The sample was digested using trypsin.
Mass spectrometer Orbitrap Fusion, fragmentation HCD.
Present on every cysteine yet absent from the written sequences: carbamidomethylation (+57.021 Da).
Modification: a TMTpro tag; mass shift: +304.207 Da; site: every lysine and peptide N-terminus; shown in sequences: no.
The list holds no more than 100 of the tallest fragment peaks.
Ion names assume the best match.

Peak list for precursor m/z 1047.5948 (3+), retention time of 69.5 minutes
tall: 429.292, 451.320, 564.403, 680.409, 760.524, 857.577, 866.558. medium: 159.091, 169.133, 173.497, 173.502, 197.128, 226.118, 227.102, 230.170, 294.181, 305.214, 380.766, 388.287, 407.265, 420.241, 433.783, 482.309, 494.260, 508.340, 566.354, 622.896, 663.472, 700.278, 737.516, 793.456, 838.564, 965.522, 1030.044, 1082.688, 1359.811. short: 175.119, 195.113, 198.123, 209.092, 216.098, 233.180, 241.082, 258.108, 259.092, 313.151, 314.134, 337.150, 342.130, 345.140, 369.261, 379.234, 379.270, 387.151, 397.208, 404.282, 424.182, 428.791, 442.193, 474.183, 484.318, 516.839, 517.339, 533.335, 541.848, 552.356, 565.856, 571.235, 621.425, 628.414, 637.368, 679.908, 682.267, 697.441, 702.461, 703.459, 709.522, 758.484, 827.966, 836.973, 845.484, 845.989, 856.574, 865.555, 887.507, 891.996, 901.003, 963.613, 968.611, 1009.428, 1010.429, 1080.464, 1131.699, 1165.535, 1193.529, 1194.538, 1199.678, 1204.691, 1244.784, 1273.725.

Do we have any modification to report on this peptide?
No modification to report.

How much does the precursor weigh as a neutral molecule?
From (m/z − 1.00728) × 3 we get 3139.763 Da.

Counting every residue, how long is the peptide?
A total of 20 residues.

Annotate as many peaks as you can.
451.320 is y1 +K, 564.403 is y2 +L, 663.472 is y3 +V, 760.524 is y4 +P, 380.766 is y4 2+, 857.577 is y5 +P, 429.292 is y5 2+, 1082.688 is y7 +PQ, 541.848 is y7 2+, 737.516 is b1 +K, 369.261 is b1 2+, 866.558 is b2 +E, 433.783 is b2 2+, 963.613 is b3 +P, 482.309 is b3 2+, 1131.699 is b5 +PA, 566.354 is b5 2+, 1244.784 is b6 +L, 622.896 is b6 2+, 1359.811 is b7 +D, 680.409 is b7 2+, 793.456 is b9 2+ +PE, 836.973 is b10 2+ +S, 901.003 is b11 2+ +Q, 965.522 is b12 2+ +E, 1030.044 is b13 2+ +E, 968.611 is y6-NH3, 533.335 is y7-NH3 2+, 827.966 is b10-H2O 2+, 891.996 is b11-H2O 2+, 709.522 is a1, 838.564 is a2, 169.133 is int PV-CO, 195.113 is int PP, 197.128 is int PV, 198.123 is int PQ-CO, 209.092 is int EP-H2O, 216.098 is int SQ, 226.118 is int PQ, 227.102 is int EP, 241.082 is int EE-H2O, 258.108 is int QE, 259.092 is int EE, 294.181 is int PPV, 314.134 is int PES, 342.130 is int DPE, 345.140 is int ESQ, 379.234 is int PPAL, 387.151 is int QEE, 397.208 is int PALD, 407.265 is int PPVL, 442.193 is int PESQ, 474.183 is int ESQE, 494.260 is int PPALD, 571.235 is int PESQE, 700.278 is int PESQEE, 305.214 is intact tag

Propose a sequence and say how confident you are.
{"KEPPALDPESQEEPQPPVLK": 0.99}
Probable second peptide in the scan: DSEDEEAWIQETEPSAASTHLGK/3 at m/z 1046.85, with 508.340 is y2, 621.425 is y3, 758.484 is y4, 1009.428 is b6, 1080.464 is b7